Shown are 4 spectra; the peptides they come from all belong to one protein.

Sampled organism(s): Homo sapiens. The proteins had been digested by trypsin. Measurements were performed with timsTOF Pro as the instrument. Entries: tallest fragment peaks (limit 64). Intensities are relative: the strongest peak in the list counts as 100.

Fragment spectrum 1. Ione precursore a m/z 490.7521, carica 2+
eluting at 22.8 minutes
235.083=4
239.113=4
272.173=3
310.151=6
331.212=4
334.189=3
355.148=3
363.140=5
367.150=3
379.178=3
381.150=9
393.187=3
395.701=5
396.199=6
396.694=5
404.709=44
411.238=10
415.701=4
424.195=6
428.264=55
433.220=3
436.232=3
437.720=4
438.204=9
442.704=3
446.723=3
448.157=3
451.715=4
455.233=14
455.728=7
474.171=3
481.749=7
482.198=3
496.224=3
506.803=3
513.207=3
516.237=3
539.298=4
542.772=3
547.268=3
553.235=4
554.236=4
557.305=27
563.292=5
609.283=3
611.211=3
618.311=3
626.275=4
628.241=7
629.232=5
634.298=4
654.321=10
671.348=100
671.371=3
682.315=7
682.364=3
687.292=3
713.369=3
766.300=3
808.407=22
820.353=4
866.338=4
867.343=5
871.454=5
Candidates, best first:
1. ATHNEPGVR, very strong, 99%
Annotated peaks:
235.083=4 n/a
239.113=4 int. TH
272.173=3 n/a
310.151=6 b3
331.212=4 y3
334.189=3 n/a
355.148=3 n/a
363.140=5 int. HNE-H2O
367.150=3 n/a
379.178=3 n/a
381.150=9 int. HNE
393.187=3 n/a
395.701=5 y7-H2O 2+
396.199=6 y7-NH3 2+
396.694=5 n/a
404.709=44 y7 2+
411.238=10 y4-NH3
415.701=4 n/a
424.195=6 b4
428.264=55 y4
433.220=3 n/a
436.232=3 n/a
437.720=4 n/a
438.204=9 n/a
442.704=3 n/a
446.723=3 y8-NH3 2+
448.157=3 n/a
451.715=4 n/a
455.233=14 y8 2+
455.728=7 n/a
474.171=3 n/a
481.749=7 prec-H2O 2+
482.198=3 int. THNE
496.224=3 n/a
506.803=3 n/a
513.207=3 n/a
516.237=3 n/a
539.298=4 y5-H2O
542.772=3 n/a
547.268=3 n/a
553.235=4 b5
554.236=4 n/a
557.305=27 y5
563.292=5 n/a
609.283=3 n/a
611.211=3 n/a
618.311=3 n/a
626.275=4 n/a
628.241=7 n/a
629.232=5 n/a
634.298=4 n/a
654.321=10 y6-NH3
671.348=100 y6
671.371=3 n/a
682.315=7 n/a
682.364=3 n/a
687.292=3 n/a
713.369=3 n/a
766.300=3 n/a
808.407=22 y7
820.353=4 n/a
866.338=4 n/a
867.343=5 n/a
871.454=5 n/a

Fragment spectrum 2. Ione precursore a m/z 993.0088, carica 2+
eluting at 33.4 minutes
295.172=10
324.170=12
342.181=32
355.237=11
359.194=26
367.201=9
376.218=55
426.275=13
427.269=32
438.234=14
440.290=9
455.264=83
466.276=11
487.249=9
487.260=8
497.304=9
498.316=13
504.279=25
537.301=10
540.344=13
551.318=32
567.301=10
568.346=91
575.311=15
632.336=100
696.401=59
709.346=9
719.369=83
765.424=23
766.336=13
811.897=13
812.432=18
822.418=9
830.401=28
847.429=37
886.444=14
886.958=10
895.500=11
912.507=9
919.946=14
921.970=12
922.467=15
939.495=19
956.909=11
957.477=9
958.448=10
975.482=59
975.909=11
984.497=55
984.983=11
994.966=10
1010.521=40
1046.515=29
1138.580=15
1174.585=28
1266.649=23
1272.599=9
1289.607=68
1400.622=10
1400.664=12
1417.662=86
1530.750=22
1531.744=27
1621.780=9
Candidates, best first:
1. AAAQLLQS(fo)QAQQSGAQQTK, strong, 90%
Annotated peaks:
295.172=10 n/a
324.170=12 b4-H2O
342.181=32 b4
355.237=11 int. QLL
359.194=26 y3-NH3
367.201=9 n/a
376.218=55 y3
426.275=13 n/a
427.269=32 a5
438.234=14 b5-NH3
440.290=9 n/a
455.264=83 b5
466.276=11 n/a
487.249=9 y4-NH3
487.260=8 n/a
497.304=9 n/a
498.316=13 n/a
504.279=25 y4
537.301=10 n/a
540.344=13 n/a
551.318=32 b6-NH3
567.301=10 n/a
568.346=91 b6
575.311=15 y5
632.336=100 y6
696.401=59 b7
709.346=9 y13 2+
719.369=83 y7
765.424=23 n/a
766.336=13 n/a
811.897=13 n/a
812.432=18 n/a
822.418=9 y15 2+
830.401=28 y8-NH3
847.429=37 y8
886.444=14 y16 2+
886.958=10 n/a
895.500=11 n/a
912.507=9 n/a
919.946=14 n/a
921.970=12 y17 2+
922.467=15 b9-NH3
939.495=19 b9
956.909=11 n/a
957.477=9 y18 2+
958.448=10 y9-NH3
975.482=59 y9
975.909=11 n/a
984.497=55 prec-NH3 2+
984.983=11 n/a
994.966=10 n/a
1010.521=40 b10
1046.515=29 y10
1138.580=15 b11
1174.585=28 y11
1266.649=23 b12
1272.599=9 y12-NH3
1289.607=68 y12
1400.622=10 y13-NH3
1400.664=12 n/a
1417.662=86 y13
1530.750=22 y14
1531.744=27 y14 13C
1621.780=9 n/a

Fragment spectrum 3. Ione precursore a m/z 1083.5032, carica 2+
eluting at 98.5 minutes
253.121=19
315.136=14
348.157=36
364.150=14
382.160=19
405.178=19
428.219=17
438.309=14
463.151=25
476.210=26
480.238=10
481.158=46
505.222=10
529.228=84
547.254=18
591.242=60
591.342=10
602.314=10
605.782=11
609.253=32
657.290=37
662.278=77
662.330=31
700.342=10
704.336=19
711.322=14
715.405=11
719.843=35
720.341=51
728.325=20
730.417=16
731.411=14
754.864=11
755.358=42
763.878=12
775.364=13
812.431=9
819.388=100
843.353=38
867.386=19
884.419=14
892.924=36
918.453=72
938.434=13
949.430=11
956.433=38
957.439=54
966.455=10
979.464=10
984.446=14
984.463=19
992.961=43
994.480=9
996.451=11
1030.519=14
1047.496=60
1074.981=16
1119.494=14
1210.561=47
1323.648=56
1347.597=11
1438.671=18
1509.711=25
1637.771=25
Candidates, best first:
1. DDSYKPIVEYIDAQFEAY, very strong, 99%
Annotated peaks:
253.121=19 y2
315.136=14 n/a
348.157=36 int. FEA
364.150=14 y3-H2O
382.160=19 y3
405.178=19 int. QFE
428.219=17 n/a
438.309=14 int. KPIV
463.151=25 b4-H2O
476.210=26 int. AQFE
480.238=10 n/a
481.158=46 b4
505.222=10 n/a
529.228=84 y4
547.254=18 n/a
591.242=60 b5-H2O
591.342=10 n/a
602.314=10 int. PIVEY
605.782=11 b10 2+
609.253=32 b5
657.290=37 y5
662.278=77 n/a
662.330=31 b11 2+
700.342=10 n/a
704.336=19 n/a
711.322=14 b12-NH3 2+
715.405=11 int. PIVEYI
719.843=35 b12 2+
720.341=51 b12 2+ 13C
728.325=20 y6
730.417=16 n/a
731.411=14 n/a
754.864=11 n/a
755.358=42 b13 2+
763.878=12 n/a
775.364=13 n/a
812.431=9 n/a
819.388=100 b7
843.353=38 y7
867.386=19 n/a
884.419=14 b15-NH3 2+
892.924=36 b15 2+
918.453=72 b8
938.434=13 y8-H2O
949.430=11 n/a
956.433=38 y8
957.439=54 b16 2+
966.455=10 n/a
979.464=10 n/a
984.446=14 b17-NH3 2+
984.463=19 n/a
992.961=43 b17 2+
994.480=9 n/a
996.451=11 n/a
1030.519=14 n/a
1047.496=60 b9
1074.981=16 prec-NH3 2+
1119.494=14 y9
1210.561=47 b10
1323.648=56 b11
1347.597=11 y11
1438.671=18 b12
1509.711=25 b13
1637.771=25 b14

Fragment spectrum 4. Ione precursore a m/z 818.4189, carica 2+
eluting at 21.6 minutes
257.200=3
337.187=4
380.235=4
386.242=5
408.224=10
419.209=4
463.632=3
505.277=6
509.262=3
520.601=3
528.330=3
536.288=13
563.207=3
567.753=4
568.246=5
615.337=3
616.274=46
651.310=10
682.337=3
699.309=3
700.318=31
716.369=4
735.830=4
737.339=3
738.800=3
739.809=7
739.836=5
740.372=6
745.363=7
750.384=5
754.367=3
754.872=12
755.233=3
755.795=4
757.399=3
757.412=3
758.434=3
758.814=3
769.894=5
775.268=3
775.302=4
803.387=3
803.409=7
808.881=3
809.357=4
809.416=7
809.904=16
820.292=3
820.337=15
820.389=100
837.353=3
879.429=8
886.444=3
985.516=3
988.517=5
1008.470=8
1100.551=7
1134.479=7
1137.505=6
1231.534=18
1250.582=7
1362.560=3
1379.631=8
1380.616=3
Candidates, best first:
1. KKELEEEVN(deam)NFQK, very strong, 99%
Annotated peaks:
257.200=3 b2
337.187=4 n/a
380.235=4 n/a
386.242=5 b3
408.224=10 n/a
419.209=4 n/a
463.632=3 n/a
505.277=6 n/a
509.262=3 n/a
520.601=3 n/a
528.330=3 n/a
536.288=13 y4
563.207=3 n/a
567.753=4 n/a
568.246=5 n/a
615.337=3 n/a
616.274=46 n/a
651.310=10 y5
682.337=3 n/a
699.309=3 n/a
700.318=31 n/a
716.369=4 n/a
735.830=4 n/a
737.339=3 n/a
738.800=3 n/a
739.809=7 n/a
739.836=5 n/a
740.372=6 b6-NH3
745.363=7 b12 2+
750.384=5 y6
754.367=3 y12 2+
754.872=12 n/a
755.233=3 n/a
755.795=4 n/a
757.399=3 n/a
757.412=3 b6
758.434=3 n/a
758.814=3 n/a
769.894=5 n/a
775.268=3 n/a
775.302=4 n/a
803.387=3 n/a
803.409=7 n/a
808.881=3 n/a
809.357=4 n/a
809.416=7 prec-H2O 2+
809.904=16 prec-NH3 2+
820.292=3 n/a
820.337=15 n/a
820.389=100 n/a
837.353=3 n/a
879.429=8 y7
886.444=3 b7
985.516=3 b8
988.517=5 n/a
1008.470=8 y8
1100.551=7 b9
1134.479=7 n/a
1137.505=6 y9
1231.534=18 n/a
1250.582=7 y10
1362.560=3 n/a
1379.631=8 y11
1380.616=3 n/a

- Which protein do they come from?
  Septin-11 (SEPTIN11, Q9NVA2).

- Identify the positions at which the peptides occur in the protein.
  ATHNEPGVR (71-79), DDSYKPIVEYIDAQFEAY (111-128), KKELEEEVNNFQK (385-397), AAAQLLQSQAQQSGAQQTK (400-418).

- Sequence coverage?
  Covered residues: 59/429 (14%).